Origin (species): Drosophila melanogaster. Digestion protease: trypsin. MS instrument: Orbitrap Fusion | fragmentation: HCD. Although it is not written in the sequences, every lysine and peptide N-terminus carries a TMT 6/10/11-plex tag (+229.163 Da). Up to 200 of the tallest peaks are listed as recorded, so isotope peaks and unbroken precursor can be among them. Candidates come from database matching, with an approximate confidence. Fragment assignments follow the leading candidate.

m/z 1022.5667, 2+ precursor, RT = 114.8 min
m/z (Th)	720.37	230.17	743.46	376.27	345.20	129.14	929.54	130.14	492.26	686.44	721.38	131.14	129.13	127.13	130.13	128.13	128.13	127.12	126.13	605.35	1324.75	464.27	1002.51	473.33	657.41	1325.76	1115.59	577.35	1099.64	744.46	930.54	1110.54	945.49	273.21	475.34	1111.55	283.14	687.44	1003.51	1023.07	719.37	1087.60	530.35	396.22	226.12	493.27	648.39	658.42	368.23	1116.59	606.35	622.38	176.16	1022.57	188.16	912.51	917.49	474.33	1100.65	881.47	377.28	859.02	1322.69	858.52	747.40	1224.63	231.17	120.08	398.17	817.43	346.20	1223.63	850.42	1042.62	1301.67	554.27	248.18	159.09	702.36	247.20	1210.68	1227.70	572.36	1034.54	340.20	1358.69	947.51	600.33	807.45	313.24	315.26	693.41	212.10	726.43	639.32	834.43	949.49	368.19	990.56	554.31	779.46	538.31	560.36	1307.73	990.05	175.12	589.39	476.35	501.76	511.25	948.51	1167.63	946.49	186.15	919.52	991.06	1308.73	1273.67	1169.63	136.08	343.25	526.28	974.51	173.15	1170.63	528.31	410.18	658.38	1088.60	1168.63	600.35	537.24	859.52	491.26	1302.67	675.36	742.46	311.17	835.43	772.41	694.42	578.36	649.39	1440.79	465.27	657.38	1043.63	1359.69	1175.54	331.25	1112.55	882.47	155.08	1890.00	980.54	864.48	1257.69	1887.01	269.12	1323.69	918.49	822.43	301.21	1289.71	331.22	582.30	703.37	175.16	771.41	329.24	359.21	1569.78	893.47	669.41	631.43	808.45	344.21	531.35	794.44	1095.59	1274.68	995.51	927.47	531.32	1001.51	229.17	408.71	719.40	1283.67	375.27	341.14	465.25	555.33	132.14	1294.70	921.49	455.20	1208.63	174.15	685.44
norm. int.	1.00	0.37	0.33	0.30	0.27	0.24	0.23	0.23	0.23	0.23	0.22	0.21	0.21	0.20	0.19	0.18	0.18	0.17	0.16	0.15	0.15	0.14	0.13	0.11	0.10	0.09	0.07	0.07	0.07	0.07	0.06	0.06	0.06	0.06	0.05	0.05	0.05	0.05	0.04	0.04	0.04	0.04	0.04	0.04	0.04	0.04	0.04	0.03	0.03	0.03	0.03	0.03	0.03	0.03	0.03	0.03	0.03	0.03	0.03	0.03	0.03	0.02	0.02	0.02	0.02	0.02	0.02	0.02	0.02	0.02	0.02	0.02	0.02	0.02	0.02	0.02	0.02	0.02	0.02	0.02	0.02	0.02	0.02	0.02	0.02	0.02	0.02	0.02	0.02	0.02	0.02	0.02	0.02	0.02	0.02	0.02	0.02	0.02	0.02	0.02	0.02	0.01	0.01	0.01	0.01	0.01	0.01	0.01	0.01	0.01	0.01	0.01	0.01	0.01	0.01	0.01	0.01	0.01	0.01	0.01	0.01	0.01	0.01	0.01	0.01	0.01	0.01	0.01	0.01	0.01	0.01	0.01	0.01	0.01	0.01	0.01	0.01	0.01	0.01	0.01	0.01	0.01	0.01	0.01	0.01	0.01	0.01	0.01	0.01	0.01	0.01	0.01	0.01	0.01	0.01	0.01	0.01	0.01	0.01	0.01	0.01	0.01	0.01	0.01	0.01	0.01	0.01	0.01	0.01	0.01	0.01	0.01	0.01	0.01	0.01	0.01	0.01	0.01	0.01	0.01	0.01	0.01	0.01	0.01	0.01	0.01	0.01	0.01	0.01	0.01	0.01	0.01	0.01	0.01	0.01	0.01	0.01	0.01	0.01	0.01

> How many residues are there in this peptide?
Its length is 14 residues.

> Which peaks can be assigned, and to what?
y1 +K 376.27; y2 +V 475.34; y3 +N 589.39; y4 +P 686.44; y5 +G 743.46; y6 +W 929.54; y7 +I 1042.62; y8 +G 1099.64; y9 +Q 1227.70; y10 +P 1324.75; b1 +D 345.20; b2 +F 492.26; b3 +L 605.35; b4 +D 720.37; b5 +P 817.43; b6 +Q 945.49; b7 +G 1002.51; b8 +I 1115.59; b9 +W 1301.67; b10 +G 1358.69; b12 +PN 1569.78; y3-NH3 572.36; y4-NH3 669.41; y5-NH3 726.43; y6-NH3 912.51; y9-NH3 1210.68; y10-NH3 1307.73; b4-H2O 702.36; b6-H2O 927.47; b9-H2O 1283.67; a2 464.27; a3 577.35; a6 917.49; a7 974.51; a8 1087.60; a9 1273.67; precursor^2 1022.57; internal GP 155.08; internal PN 212.10; internal PQ 226.12; internal GPN 269.12; internal PQG 283.14; internal PNV 311.17; internal DPQ 341.14; internal GPNV 368.19; internal PQGI 396.22; internal DPQG 398.17; internal WGPN 455.20; internal PQGIW 582.30; internal PQGIWG 639.32; immonium F 120.08; immonium W 159.09; whole tag 230.17; reporter ion 126.13; reporter ion 127.12; reporter ion 127.13; reporter ion 128.13; reporter ion 128.13; reporter ion 129.13; reporter ion 129.14; reporter ion 130.13; reporter ion 130.14; reporter ion 131.14; reporter ion M+1 132.14; whole tag M+1 231.17; b1 M+1 346.20; y1 M+1 377.28; a2 M+1 465.27; y2 M+1 476.35; b2 M+1 493.27; a3 M+1 578.36; b3 M+1 606.35; y4 M+1 687.44; b4-H2O M+1 703.37; b4 M+1 721.38; y5 M+1 744.46; a6 M+1 918.49; y6 M+1 930.54; b6 M+1 946.49; b7 M+1 1003.51; precursor^2 M+1 1023.07; y7 M+1 1043.63; a8 M+1 1088.60; y8 M+1 1100.65; b8 M+1 1116.59; a9 M+1 1274.68; b9 M+1 1302.67; y10-NH3 M+1 1308.73; y10 M+1 1325.76; b10 M+1 1359.69

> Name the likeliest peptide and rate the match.
DFLDPQGIWGPNVK
Assignment confidence: 0.99

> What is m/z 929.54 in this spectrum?
Ion: y6. m/z: 929.54. Corresponds to the last 6 residues (WGPNVK), charge 1+.

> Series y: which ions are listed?
y1, y2, y3, y4, y5, y6, y7, y8, y9 and y10.

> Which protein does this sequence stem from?
Ero1-like protein (Ero1L, Q9V3A6), residues 283 to 296.